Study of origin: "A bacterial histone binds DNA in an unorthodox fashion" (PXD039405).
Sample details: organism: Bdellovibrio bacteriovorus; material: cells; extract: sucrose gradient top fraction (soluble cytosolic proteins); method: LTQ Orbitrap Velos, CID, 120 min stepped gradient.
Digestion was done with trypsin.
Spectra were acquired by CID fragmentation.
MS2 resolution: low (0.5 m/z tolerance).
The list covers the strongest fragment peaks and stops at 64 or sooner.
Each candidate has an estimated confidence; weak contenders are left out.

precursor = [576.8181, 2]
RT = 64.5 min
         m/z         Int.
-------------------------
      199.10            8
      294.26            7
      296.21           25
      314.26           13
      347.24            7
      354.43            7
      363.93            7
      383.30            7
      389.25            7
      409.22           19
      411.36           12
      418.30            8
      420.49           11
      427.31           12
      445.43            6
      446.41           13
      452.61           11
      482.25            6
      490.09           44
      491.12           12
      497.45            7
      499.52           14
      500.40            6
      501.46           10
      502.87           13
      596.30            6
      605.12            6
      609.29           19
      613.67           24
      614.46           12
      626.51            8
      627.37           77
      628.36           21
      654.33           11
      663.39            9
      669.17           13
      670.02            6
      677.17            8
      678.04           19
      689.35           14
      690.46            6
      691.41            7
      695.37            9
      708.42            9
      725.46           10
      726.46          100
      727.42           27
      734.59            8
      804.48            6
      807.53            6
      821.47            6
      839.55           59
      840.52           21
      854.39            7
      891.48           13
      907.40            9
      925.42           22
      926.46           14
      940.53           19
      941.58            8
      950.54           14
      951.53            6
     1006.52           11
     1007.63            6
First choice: DPTLVHTLEK (very strong)
Mods: none
Formula: C51H85N13O17
Monoisotopic mass: 1151.6186 Da
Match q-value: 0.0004
From protein: 5'-nucleotidase (B9G79_01750, A0A1Z3N4G9)
Annotated peaks: 296.21: b3-18 | 314.26: b3 or y5^2 | 363.93: y6^2 | 389.25: y3 | 409.22: b4-18 | 420.49: y7^2 | 427.31: b4 | 627.37: y5 | 628.36: y5 isotope | 663.39: b6 | 708.42: y6-18 | 726.46: y6 | 727.42: y6 isotope | 821.47: y7-18 | 839.55: y7 | 840.52: y7 isotope | 940.53: y8 | 941.58: y8 isotope | 1006.52: b9 | 1007.63: b9 isotope